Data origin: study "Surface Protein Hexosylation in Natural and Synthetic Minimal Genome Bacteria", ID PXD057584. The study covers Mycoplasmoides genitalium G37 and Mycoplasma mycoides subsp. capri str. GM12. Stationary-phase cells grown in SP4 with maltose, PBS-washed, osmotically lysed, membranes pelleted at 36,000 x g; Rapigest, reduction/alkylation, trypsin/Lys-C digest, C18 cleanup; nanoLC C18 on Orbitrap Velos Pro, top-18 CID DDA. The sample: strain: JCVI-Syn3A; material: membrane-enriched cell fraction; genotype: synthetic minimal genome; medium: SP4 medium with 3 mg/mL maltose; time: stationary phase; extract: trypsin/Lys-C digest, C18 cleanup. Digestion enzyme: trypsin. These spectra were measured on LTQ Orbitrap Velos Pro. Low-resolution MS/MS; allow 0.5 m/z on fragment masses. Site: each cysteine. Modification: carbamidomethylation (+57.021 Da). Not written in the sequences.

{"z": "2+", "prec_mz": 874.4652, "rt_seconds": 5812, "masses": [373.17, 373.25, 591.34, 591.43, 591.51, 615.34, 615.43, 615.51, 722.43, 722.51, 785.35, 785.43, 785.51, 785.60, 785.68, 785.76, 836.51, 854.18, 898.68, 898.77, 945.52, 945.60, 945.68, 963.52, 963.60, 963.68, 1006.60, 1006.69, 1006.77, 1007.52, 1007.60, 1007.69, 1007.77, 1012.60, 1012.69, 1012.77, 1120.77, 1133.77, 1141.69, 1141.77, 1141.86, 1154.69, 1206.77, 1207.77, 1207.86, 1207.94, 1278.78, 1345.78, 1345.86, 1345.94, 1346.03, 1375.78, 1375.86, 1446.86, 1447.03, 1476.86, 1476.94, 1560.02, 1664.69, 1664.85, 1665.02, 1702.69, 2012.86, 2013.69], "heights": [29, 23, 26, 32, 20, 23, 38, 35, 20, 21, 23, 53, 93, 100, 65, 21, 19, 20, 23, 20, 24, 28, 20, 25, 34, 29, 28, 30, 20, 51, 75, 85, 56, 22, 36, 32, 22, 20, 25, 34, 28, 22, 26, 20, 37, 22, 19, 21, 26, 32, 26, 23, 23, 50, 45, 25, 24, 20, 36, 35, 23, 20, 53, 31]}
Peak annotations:
y3	373.17
y5	615.43
y7	785.60
y8	898.68
y9	1012.69
y10	1141.77
y12	1345.94
y13	1446.86
y14	1560.02
b9	963.60
b11	1133.77
b13	1375.78
b14	1476.86
b9-H2O	945.60
Possible identities: {"TSITGFENIGLELTPR": "very likely, 90%"}
Molecular formula: C77H126N20O26
Mass error: +0.4 ppm
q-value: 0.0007
From protein: Dihydrolipoyl dehydrogenase (lpdA, A0AAE2EIN0)
Location: 398-413